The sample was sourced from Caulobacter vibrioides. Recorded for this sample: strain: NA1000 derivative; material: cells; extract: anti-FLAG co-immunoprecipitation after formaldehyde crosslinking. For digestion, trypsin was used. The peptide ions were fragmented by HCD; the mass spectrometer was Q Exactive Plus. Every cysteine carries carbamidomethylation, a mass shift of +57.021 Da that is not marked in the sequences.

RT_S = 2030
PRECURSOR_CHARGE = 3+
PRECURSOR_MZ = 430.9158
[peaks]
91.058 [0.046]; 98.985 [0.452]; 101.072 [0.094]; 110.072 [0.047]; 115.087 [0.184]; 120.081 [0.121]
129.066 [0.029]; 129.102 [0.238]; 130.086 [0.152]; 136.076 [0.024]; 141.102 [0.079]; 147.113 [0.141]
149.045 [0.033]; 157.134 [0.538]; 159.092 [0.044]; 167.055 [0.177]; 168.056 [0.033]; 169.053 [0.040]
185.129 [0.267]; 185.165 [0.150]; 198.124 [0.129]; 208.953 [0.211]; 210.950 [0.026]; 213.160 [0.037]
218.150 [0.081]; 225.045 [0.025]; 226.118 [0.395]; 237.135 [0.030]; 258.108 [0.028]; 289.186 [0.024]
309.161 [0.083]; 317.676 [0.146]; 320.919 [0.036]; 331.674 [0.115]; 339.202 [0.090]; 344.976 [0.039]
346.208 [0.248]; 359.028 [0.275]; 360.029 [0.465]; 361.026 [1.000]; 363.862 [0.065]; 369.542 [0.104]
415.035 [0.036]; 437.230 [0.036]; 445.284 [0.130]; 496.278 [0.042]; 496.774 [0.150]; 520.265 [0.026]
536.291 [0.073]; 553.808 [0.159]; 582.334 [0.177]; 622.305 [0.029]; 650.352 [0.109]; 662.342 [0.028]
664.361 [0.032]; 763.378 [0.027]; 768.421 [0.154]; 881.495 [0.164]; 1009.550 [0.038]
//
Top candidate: IAPQLWHVGAAK - 99%
Theoretical neutral mass: 1289.7244 Da
Precursor mass error: +0.9 ppm
Backbone bonds with an ion: 9 of 11
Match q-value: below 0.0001
Protein: Old yellow enzyme (OYE)-family NADH:flavin oxidoreductase (CCNA_02213, A0A0H3C8H7)
Residues: 99-110
Protein's organism: Caulobacter vibrioides
Measured neutral mass: 1289.726 Da
Ion assignments: [(101.072, "immonium Q"), (110.072, "immonium H"), (129.102, "y1-H2O"), (130.086, "y1-NH3"), (147.113, "y1"), (157.134, "a2"), (159.092, "immonium W"), (185.129, "b2"), (218.150, "y2"), (289.186, "y3"), (339.202, "int(PQL)"), (346.208, "y4"), (369.542, "y10(3+)"), (437.230, "int(LWH)"), (496.774, "y9-NH3(2+)"), (553.808, "y10(2+)"), (582.334, "y6"), (662.342, "int(PQLWH)"), (768.421, "y7"), (881.495, "y8"), (1009.550, "y9")]